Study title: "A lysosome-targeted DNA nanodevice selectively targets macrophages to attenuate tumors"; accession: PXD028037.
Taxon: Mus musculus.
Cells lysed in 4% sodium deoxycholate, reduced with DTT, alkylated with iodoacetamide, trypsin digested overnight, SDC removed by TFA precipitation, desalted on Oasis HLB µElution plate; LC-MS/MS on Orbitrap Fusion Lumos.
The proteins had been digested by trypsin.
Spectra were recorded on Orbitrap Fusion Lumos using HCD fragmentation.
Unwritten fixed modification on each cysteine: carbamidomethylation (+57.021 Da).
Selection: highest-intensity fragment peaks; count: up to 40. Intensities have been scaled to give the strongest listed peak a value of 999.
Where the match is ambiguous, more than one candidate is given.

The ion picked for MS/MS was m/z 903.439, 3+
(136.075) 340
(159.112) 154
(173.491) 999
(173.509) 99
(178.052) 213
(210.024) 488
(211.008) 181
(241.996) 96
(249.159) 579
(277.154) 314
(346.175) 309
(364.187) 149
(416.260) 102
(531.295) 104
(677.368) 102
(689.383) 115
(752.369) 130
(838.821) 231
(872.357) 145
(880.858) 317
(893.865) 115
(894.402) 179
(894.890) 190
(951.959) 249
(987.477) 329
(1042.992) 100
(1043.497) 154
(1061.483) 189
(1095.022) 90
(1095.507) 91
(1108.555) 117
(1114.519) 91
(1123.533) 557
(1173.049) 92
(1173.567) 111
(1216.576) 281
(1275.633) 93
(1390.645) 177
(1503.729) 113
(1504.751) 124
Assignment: YISVGSQADANVIDLTGDDKDDLQR
ID confidence: high
Not ruled out: none close
Mods: none
Elemental formula: C113H182N32O45
Calculated mass: 2707.2937 Da
Explained intensity: 52%
Protein: Ubiquitin carboxyl-terminal hydrolase 25 (Usp25, P57080)
Residues: 80-104
Precursor neutral mass: 2707.295 Da
Residues the ladder does not order: Y1-I2, S6-Q7, D9-V12, L15-T16, G17-D21, L23-R25
Fragment annotation: 136.075 = imm. Y | 249.159 = a(2) | 277.154 = b(2) | 346.175 = b(3)-H2O | 364.187 = b(3) | 416.260 = y(3) | 531.295 = y(4) | 752.369 = y(13)++ | 951.959 = y(17)++ | 987.477 = y(18)++ | 1042.992 = y(19)-NH3++ | 1043.497 = y(19)-NH3++ isotope | 1061.483 = y(9) | 1095.022 = y(20)++ | 1114.519 = y(21)-H2O++ | 1123.533 = y(21)++ | 1216.576 = y(23)++ | 1275.633 = y(11) | 1390.645 = y(12) | 1503.729 = y(13)